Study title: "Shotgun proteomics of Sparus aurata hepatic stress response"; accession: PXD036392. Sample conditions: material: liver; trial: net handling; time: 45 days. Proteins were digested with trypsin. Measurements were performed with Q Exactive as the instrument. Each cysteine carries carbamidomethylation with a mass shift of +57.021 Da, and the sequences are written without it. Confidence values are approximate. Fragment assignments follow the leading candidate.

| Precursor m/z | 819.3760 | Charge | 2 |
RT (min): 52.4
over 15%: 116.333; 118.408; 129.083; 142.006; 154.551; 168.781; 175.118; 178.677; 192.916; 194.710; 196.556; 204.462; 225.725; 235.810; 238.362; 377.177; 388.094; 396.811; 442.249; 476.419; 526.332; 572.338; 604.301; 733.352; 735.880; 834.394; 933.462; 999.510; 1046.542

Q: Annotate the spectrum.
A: 175.118 [y1 +R], 377.177 [y3 +SD], 604.301 [y5 +QV], 733.352 [y6 +E], 834.394 [y7 +T], 933.462 [y8 +V], 1046.542 [y9 +L]

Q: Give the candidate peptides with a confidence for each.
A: TDCSQLVTEQVSDR
ID confidence: firm
Alternative assignments: none

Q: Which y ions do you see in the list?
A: y1, y3, y5, y6, y7, y8 and y9.

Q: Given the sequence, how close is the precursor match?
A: The m/z should be 819.3754 in theory, so the error is +0.7 ppm.

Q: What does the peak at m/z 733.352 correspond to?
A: It is y6 at m/z 733.352: the last 6 residues (EQVSDR), charge 1+.